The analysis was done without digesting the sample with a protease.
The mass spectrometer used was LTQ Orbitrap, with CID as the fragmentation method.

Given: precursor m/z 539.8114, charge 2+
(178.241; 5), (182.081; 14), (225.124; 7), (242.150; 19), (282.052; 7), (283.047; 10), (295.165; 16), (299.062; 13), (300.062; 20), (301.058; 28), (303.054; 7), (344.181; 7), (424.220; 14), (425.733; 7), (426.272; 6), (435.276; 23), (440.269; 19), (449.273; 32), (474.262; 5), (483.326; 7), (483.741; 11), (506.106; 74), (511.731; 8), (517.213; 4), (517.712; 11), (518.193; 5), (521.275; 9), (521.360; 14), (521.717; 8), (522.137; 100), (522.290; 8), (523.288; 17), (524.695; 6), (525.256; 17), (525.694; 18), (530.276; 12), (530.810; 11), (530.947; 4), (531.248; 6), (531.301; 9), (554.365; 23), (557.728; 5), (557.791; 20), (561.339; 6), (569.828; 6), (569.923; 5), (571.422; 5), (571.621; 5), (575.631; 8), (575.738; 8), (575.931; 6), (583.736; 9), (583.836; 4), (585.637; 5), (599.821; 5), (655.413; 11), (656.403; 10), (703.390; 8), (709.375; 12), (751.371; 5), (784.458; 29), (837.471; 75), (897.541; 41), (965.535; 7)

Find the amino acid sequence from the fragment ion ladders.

Precursor at m/z 539.8114 and 2+, hence neutral mass 1077.608 Da.

Starting from water plus a proton (19.018), the y series reads from the C-terminus:
y1 182.081: +163.063 = Y
y2 295.165: +113.084 = L/I
y4 525.256: +230.091 = a mass that would fit E + T, or M + V
y6 709.375: +184.119 = a mass that would fit A + L/I
y7 837.471: +128.096 = K
y8 965.535: +128.064 = Q
The last y ion falls 113.08 short of MH+, which corresponds to L/I

Reading the b ions from the N-terminus, with a proton (1.007) as the start:
b2 242.150: +241.143 = a mass that would fit L/I + Q
b4 483.326: +241.176 = a mass that would fit K + L/I
b5 554.365: +71.039 = A
b6 655.413: +101.048 = T
b7 784.458: +129.045 = E
b8 897.541: +113.083 = L/I
Step from the last b ion to MH+ less water: 163.06 = Y

Given the precursor mass, the b ion at 483.326 and the y ion at 709.375 break bonds that are 113.08 apart: L/I

Match = IQKLATELY, mass (calc.) = 1077.607 Da. The mass differences alone cannot distinguish L from I.

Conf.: very high, 99%
Annotated peaks: y1 182.081, b2-NH3 225.124, b2 242.150, y2 295.165, internal TEL 344.181, b8-H2O 2+ 440.269, b8 2+ 449.273, y8-H2O 2+ 474.262, b4 483.326, y4 525.256, precursor-H2O 2+ 530.810, precursor-NH3 2+ 531.301, b5 554.365, b6 655.413, y6 709.375, b7 784.458, y7 837.471, b8 897.541, y8 965.535